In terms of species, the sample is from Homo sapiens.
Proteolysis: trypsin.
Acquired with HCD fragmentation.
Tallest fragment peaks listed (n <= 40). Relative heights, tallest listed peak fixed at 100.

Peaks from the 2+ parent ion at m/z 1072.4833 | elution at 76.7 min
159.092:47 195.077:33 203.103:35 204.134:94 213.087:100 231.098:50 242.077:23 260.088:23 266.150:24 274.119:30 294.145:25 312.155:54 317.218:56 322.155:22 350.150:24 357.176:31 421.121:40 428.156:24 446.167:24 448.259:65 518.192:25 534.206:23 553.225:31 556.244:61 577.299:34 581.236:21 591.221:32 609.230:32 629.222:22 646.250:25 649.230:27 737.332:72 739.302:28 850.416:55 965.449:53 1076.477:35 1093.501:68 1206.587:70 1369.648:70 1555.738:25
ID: ETVN(+0.98)GSWYIQDLC(+57.02)EMLGK, 0.98
Chemical formula: C93H142N22O32S2
Share of listed intensity explained: 76%
Bonds covered: 12 of 17
From protein: Caspase-6 (CASP6, P55212)
Residues: 221-238
Peak annotations:
159.092 47 immonium W
195.077 33 unassigned
203.103 35 a2+
204.134 94 y2+
213.087 100 b2-H2O+
231.098 50 b2+
242.077 23 internal-N(+0.98)GS-H2O
260.088 23 internal-N(+0.98)GS
266.150 24 unassigned
274.119 30 internal-SW
294.145 25 unassigned
312.155 54 b3-H2O+
317.218 56 y3+
322.155 22 internal-WY-CO
350.150 24 internal-WY
357.176 31 internal-IQD
421.121 40 internal-C(+57.02)EM
428.156 24 unassigned
446.167 24 internal-N(+0.98)GSW
448.259 65 y4+
518.192 25 internal-DLC(+57.02)E
534.206 23 internal-LC(+57.02)EM
553.225 31 unassigned
556.244 61 unassigned
577.299 34 y5+
581.236 21 unassigned
591.221 32 unassigned
609.230 32 unassigned
629.222 22 unassigned
646.250 25 unassigned
649.230 27 unassigned
737.332 72 y6+
739.302 28 unassigned
850.416 55 y7+
965.449 53 y8+
1076.477 35 y9-NH3+
1093.501 68 y9+
1206.587 70 y10+
1369.648 70 y11+
1555.738 25 y12+